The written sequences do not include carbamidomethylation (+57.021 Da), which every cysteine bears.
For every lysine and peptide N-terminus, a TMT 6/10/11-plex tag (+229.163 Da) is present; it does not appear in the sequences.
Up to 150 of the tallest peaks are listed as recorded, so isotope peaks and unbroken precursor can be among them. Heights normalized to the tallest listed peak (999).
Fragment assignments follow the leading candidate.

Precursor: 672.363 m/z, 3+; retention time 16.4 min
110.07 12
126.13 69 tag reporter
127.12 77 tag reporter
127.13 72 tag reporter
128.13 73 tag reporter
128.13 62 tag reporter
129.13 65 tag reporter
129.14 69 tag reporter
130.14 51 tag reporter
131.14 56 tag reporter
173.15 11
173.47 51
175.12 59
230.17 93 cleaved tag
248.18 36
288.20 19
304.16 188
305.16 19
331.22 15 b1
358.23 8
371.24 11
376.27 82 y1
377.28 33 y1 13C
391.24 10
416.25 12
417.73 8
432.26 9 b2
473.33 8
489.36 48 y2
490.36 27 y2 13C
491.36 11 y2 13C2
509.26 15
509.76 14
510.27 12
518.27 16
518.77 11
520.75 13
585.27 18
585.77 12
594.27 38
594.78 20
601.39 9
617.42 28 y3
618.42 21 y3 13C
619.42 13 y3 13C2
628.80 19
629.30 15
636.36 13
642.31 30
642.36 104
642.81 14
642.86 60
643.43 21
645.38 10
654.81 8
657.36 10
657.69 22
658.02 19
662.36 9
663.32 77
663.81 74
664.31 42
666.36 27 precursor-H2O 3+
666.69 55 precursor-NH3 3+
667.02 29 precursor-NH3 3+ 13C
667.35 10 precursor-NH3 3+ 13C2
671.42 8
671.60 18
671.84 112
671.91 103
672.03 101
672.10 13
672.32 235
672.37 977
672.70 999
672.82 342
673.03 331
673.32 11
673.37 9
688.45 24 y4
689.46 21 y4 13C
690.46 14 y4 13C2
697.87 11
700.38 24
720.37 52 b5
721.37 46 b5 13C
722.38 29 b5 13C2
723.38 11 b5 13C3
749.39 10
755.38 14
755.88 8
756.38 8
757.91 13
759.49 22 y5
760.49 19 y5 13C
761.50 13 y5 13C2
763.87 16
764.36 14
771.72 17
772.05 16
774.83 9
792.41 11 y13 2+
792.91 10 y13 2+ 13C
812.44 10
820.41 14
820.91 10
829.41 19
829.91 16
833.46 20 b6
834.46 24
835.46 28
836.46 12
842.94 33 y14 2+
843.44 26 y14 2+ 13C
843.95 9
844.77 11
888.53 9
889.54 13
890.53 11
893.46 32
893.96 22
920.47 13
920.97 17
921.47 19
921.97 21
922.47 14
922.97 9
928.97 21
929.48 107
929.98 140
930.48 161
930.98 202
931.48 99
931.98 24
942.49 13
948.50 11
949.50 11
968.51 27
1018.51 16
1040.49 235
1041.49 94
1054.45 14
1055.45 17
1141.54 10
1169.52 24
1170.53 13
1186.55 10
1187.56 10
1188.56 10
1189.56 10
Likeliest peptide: TTSSNINSAEAAQLK, carrying a sodium ion in place of a proton (+21.982 Da) at an undetermined site
Match probability: 0.90
Species: Chaetomium thermophilum
Measured neutral mass: 2014.067 Da

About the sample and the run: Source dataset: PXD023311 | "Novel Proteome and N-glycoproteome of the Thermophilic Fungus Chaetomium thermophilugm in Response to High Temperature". The sample material stems from Thermochaetoides thermophila. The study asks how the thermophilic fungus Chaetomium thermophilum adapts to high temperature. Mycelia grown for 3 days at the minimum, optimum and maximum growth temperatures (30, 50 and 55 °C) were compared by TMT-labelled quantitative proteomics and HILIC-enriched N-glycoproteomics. The enzyme used for digestion was trypsin. Fragment spectra were generated by HCD and measured on Q Exactive Plus.